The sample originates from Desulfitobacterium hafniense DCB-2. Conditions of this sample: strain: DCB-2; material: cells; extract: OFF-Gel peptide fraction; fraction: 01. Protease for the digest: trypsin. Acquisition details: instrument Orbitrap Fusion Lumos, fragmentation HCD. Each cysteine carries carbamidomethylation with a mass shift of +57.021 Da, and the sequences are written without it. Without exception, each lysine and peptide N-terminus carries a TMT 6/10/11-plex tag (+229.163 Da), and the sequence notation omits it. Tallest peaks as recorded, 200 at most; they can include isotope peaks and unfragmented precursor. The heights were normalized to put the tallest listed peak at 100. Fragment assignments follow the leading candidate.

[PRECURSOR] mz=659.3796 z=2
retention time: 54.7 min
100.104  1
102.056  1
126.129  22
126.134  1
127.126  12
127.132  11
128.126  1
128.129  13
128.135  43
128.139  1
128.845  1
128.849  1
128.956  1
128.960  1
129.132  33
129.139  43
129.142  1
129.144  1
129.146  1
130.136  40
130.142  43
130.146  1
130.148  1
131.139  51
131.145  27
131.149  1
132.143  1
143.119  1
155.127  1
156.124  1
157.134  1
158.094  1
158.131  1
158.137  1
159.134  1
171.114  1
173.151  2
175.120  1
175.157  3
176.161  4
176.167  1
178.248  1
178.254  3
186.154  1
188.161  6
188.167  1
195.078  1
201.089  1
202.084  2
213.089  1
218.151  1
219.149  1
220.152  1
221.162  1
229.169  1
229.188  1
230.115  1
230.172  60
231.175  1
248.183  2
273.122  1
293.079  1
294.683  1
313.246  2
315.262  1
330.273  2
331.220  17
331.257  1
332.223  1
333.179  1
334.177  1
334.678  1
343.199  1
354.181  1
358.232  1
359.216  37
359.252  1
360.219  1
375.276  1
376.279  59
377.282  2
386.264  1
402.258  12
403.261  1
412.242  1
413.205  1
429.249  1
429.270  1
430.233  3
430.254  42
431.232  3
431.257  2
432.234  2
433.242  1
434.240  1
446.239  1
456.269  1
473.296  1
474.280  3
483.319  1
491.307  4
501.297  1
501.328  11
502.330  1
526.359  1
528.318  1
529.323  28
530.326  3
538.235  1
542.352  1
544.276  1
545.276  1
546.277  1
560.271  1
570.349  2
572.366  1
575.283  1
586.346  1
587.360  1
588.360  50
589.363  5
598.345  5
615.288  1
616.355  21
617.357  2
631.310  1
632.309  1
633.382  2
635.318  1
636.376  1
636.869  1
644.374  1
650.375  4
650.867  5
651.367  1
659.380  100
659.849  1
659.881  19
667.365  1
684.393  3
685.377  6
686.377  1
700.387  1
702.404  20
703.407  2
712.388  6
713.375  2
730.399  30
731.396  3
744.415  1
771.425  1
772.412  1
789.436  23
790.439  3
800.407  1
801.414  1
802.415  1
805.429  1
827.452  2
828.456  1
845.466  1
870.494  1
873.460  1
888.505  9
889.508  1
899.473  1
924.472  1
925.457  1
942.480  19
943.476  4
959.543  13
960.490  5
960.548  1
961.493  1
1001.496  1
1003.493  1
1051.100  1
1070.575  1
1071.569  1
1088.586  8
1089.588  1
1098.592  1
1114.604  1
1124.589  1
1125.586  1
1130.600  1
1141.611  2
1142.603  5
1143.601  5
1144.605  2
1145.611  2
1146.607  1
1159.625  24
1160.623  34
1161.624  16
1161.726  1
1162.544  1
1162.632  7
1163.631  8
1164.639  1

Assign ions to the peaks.
376.279 y1, 491.307 y2, 588.360 y3, 702.404 y4, 789.436 y5, 888.505 y6, 959.543 y7, 359.216 b1, 430.254 b2, 529.323 b3, 616.355 b4, 730.399 b5, 827.452 b6, 942.480 b7, 359.252 y1-NH3, 473.296 y2-H2O, 474.280 y2-NH3, 570.349 y3-H2O, 684.393 y4-H2O, 685.377 y4-NH3, 771.425 y5-H2O, 772.412 y5-NH3, 870.494 y6-H2O, 412.242 b2-H2O, 598.345 b4-H2O, 712.388 b5-H2O, 713.375 b5-NH3, 924.472 b7-H2O, 925.457 b7-NH3, 331.220 a1, 402.258 a2, 501.328 a3, 650.375 prec-H2O^2, 650.867 prec-NH3^2, 659.380 prec^2, 143.119 int. AV-CO, 171.114 int. AV, 202.084 int. SN, 213.089 int. PD, 230.172 intact tag, 126.129 tag reporter, 126.134 tag reporter, 127.126 tag reporter, 127.132 tag reporter, 128.126 tag reporter, 128.129 tag reporter, 128.135 tag reporter, 128.139 tag reporter, 129.132 tag reporter, 129.139 tag reporter, 129.142 tag reporter, 129.144 tag reporter, 130.136 tag reporter, 130.142 tag reporter, 130.146 tag reporter, 130.148 tag reporter, 131.139 tag reporter, 131.145 tag reporter, 131.149 tag reporter, 132.143 tag reporter M+1, 231.175 intact tag M+1, 332.223 a1 M+1, 360.219 b1 M+1, 377.282 y1 M+1, 403.261 a2 M+1, 431.257 b2 M+1, 502.330 a3 M+1, 530.326 b3 M+1, 589.363 y3 M+1, 617.357 b4 M+1, 651.367 prec-NH3^2 M+1, 659.881 prec^2 M+1, 686.377 y4-NH3 M+1, 703.407 y4 M+1, 731.396 b5 M+1, 790.439 y5 M+1, 828.456 b6 M+1, 889.508 y6 M+1, 943.476 b7 M+1, 960.548 y7 M+1

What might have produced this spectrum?
Q(deam)AVSNPDK, 99%